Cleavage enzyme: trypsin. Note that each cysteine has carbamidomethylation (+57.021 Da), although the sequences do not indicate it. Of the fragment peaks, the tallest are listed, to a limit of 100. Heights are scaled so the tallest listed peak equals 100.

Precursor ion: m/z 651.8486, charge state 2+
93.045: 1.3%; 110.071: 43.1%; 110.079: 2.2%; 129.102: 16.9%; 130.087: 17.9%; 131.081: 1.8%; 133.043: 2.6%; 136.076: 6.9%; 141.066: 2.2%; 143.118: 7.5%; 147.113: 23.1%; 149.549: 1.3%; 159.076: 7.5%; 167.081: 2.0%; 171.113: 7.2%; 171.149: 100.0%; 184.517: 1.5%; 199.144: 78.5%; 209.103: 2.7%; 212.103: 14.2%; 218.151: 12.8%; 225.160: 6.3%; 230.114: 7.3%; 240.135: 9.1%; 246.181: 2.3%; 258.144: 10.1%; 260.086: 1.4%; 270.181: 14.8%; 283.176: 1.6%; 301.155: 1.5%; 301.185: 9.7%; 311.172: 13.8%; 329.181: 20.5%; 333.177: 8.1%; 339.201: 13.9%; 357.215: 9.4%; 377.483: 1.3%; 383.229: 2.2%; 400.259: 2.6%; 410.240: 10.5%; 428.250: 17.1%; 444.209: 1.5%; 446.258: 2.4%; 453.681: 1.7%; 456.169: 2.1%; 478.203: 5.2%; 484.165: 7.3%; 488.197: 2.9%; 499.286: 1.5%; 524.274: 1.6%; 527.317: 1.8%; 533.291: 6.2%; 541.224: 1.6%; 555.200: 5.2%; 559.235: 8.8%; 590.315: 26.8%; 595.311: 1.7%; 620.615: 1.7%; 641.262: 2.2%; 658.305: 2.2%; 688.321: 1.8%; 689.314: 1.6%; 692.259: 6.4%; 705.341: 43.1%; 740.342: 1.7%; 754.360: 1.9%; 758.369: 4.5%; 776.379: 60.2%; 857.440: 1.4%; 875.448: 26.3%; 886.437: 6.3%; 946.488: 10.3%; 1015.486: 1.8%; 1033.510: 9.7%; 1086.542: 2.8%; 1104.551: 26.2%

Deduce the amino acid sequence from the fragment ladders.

For the precursor at m/z 651.8486 in charge state 2+, the neutral mass is 1301.683 Da.

y fragments, read from the C-terminus, starting with one water and one proton (19.018):
y1 147.113: +128.095 = K
y2 218.151: +71.038 = A
y3 333.177: +115.026 = D
y4 446.258: +113.081 = L/I
y5 533.291: +87.033 = S
y6 590.315: +57.024 = G
y7 705.341: +115.026 = a gap consistent with D
y8 776.379: +71.038 = A
y9 875.448: +99.069 = V
y10 946.488: +71.040 = A
y11 1033.510: +87.022 = S
y12 1104.551: +71.041 = A
Gap from the last y ion to MH+: 198.14 = a gap consistent with V + V

The b ions, taken from the N-terminus, build up from a proton (1.007):
b2 199.144: +198.137 = a gap consistent with V + V
b3 270.181: +71.037 = A
b4 357.215: +87.034 = S
b5 428.250: +71.035 = A
b6 527.317: +99.067 = V
b(n) 857.440: +330.123 = a stretch that the mass alone does not identify

Result: {198.137}ASAVA{115.026}GSLDAK, incomplete where a mass is shown. L stands for leucine or isoleucine, which have the same mass.

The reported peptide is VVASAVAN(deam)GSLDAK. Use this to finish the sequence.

Gap 198.137 -> VV (198.137)
Gap 115.026 -> N(deam) (115.027)
Calculated mass 1301.683 Da; observed 1301.683 Da.

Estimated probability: 0.99
Labelled peaks:
129.102,y1-H2O
130.087,y1-NH3
131.081,internal AS-CO
141.066,internal AS-H2O
143.118,internal VA-CO
147.113,y1
159.076,internal AS
171.113,internal VA
171.149,a2
199.144,b2
212.103,internal ASA-H2O
218.151,y2
230.114,internal ASA
240.135,internal VAS-H2O
258.144,internal VAS
260.086,internal N(deam)GS
270.181,b3
329.181,internal VASA
333.177,y3
339.201,b4-H2O
357.215,b4
410.240,b5-H2O
428.250,b5
446.258,y4
527.317,b6
533.291,y5
590.315,y6
688.321,y7-NH3
705.341,y7
758.369,y8-H2O
776.379,y8
857.440,b10
875.448,y9
946.488,y10
1033.510,y11
1086.542,y12-H2O
1104.551,y12